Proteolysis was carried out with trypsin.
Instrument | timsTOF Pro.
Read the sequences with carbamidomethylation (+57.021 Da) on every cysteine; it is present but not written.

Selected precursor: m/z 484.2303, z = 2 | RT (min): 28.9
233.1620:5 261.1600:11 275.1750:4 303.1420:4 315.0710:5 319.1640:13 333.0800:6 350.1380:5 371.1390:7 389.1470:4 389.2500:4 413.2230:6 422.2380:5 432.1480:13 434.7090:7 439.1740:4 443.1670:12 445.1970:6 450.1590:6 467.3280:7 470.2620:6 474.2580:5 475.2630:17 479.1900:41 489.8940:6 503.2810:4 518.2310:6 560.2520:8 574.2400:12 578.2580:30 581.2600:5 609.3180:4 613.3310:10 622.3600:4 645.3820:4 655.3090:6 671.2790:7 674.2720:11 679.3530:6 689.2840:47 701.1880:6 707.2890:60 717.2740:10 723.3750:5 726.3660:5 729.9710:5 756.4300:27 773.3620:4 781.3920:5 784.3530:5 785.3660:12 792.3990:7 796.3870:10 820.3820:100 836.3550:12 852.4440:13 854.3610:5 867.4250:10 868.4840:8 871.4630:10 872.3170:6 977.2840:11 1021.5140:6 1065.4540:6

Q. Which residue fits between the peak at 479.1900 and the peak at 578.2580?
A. Gap: 99.0680 | Match: valine (V) | Residue mass: 99.0684

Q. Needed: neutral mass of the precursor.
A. In daltons, 966.446, from (m/z − 1.00728) × 2.

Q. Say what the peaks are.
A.
y3	319.1640
y4	479.1900
y5	578.2580
y6	707.2890
y7	820.3820
b2	261.1600
y5-H2O	560.2520
y6-H2O	689.2840
a2	233.1620
internal EVC-H2O	371.1390
internal EVC	389.1470

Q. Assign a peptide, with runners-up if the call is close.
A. FLEVCGDK, secure, 99%